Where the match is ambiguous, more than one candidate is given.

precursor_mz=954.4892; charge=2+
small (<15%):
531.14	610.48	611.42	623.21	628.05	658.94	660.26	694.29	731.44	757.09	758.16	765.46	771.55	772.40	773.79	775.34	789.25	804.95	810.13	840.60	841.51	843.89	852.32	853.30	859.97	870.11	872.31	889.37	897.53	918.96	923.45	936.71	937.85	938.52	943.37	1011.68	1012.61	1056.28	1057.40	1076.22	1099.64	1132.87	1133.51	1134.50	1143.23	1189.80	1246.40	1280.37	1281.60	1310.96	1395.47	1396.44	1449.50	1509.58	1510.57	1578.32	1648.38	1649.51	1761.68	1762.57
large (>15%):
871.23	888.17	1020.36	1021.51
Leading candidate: EVAVNDFLPASAAYEAIK
ID confidence: 99%
Mods: none
Formula: C87H134N20O28
Theoretical neutral mass: 1906.9676 Da
Mass error: -2.0 ppm
Protein match: Soluble inorganic pyrophosphatase (Os05g0114000, Q75L10)
Taxon: Oryza sativa
Precursor neutral mass: 1906.964 Da
Residues the ladder does not order: E1-A3, P9-A10, Y14-K18
Interpreted peaks: 623.21 [y5] | 694.29 [y6] | 765.46 [y7] | 852.32 [y8] | 1020.36 [y10] | 1133.51 [y11] | 1280.37 [y12] | 1395.47 [y13] | 1509.58 [y14] | 804.95 [y15^2+] | 775.34 [b7] | 888.17 [b8] | 757.09 [b7-H2O] | 870.11 [b8-H2O] | 871.23 [b8-NH3] | 872.31 [b8-NH3 isotope] | 1021.51 [y10 isotope] | 1134.50 [y11 isotope] | 1396.44 [y13 isotope] | 1510.57 [y14 isotope]

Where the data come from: The sample was obtained from Oryza sativa. Sample conditions: material: undifferentiated cultured cells; extract: tryptic digest; fraction: IEF fraction 1. The peptides come from proteins digested with trypsin. The mass spectrometer used for acquisition was LTQ Orbitrap. Low-resolution MS/MS; allow 0.5 m/z on fragment masses.